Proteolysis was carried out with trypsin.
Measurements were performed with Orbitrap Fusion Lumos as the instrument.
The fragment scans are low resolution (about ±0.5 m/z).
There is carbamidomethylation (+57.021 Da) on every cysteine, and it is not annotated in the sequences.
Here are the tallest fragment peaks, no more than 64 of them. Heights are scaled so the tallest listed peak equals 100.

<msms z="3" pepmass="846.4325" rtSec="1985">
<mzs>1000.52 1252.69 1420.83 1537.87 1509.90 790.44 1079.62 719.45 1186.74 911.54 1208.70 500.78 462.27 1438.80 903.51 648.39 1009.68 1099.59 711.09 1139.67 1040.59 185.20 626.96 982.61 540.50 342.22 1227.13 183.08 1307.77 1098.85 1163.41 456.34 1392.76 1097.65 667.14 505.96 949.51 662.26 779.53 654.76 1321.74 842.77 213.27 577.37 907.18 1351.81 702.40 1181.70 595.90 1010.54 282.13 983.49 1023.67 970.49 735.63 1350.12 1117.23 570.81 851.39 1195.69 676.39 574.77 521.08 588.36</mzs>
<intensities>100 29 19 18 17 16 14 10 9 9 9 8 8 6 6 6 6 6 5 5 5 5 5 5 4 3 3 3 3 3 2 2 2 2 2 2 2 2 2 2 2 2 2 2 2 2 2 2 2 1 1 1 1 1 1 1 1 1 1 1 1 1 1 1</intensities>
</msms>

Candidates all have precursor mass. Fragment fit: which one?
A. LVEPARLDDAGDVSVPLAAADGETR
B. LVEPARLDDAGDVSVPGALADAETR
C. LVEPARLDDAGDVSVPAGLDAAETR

LVEPARLDDAGDVSVPLAAADGETR, labeled A.

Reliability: confident
Peak labels: 185.20 (a2), 213.27 (b2), 342.22 (b3), 462.27 (y4), 500.78 (y10++), 626.96 (b12++), 648.39 (y6), 711.09 (b14-H2O++), 719.45 (y7), 790.44 (y8), 903.51 (y9), 982.61 (y10-H2O), 983.49 (y10-H2O isotope), 1000.52 (y10), 1009.68 (b9), 1010.54 (b9 isotope), 1098.85 (y22++), 1099.59 (y11), 1163.41 (y23++), 1186.74 (y12), 1252.69 (b12), 1420.83 (b14-H2O), 1438.80 (b14), 1509.90 (a15), 1537.87 (b15)